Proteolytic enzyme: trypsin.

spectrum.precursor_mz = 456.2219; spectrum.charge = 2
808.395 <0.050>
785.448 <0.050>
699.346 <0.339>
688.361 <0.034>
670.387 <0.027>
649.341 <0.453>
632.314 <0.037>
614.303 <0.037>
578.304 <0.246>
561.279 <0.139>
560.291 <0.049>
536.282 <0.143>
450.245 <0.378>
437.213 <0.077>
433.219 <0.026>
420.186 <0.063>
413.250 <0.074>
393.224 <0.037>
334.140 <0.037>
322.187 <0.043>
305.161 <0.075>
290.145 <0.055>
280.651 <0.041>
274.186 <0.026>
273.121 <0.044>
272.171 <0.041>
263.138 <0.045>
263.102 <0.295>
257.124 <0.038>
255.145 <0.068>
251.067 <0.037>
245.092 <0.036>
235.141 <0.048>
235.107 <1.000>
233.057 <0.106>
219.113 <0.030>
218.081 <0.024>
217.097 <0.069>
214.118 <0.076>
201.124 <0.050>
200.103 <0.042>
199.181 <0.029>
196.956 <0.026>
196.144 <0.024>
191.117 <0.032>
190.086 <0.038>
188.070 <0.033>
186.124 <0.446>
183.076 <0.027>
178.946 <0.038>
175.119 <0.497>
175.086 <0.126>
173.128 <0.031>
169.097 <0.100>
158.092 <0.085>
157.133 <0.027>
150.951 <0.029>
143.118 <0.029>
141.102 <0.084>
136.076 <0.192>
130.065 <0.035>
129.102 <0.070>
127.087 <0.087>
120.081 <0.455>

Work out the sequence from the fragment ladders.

With m/z 456.2219 and charge 2+, the precursor has a neutral mass of 910.429 Da.

y ladder as read from the C-terminus, with water plus a proton (19.018) as the base:
y1 175.119: +156.101 = R
y2 322.187: +147.068 = F
y3 393.224: +71.037 = A
y4 450.245: +57.021 = G
y5 578.304: +128.059 = Q
y6 649.341: +71.037 = A
Gap between the last y ion and the whole peptide (MH+): 262.10 = perhaps D + F, or M + M (order unknown)

Here is the b series, read from the N-terminus and starting from a proton (1.007):
b2 263.102: +262.095 = perhaps D + F, or M + M (order unknown)
b3 334.140: +71.038 = A

What the steps support is [262.095]AQGAFR; they leave the rest open.

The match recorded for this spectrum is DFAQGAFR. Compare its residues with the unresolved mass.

Gap 262.095 -> DF (262.095)
Whole peptide: calculated 910.430 Da, measured 910.429.

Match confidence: confident
Ion assignments: 120.081 [imm F]; 158.092 [y1-17]; 175.119 [y1]; 191.117 [internal-FA-28]; 200.103 [internal-AQ]; 219.113 [internal-FA]; 235.107 [a2]; 245.092 [b2-18]; 257.124 [internal-AQG]; 263.102 [b2]; 305.161 [y2-17]; 322.187 [y2]; 334.140 [b3]; 393.224 [y3]; 433.219 [y4-17]; 450.245 [y4]; 561.279 [y5-17]; 578.304 [y5]; 632.314 [y6-17]; 649.341 [y6]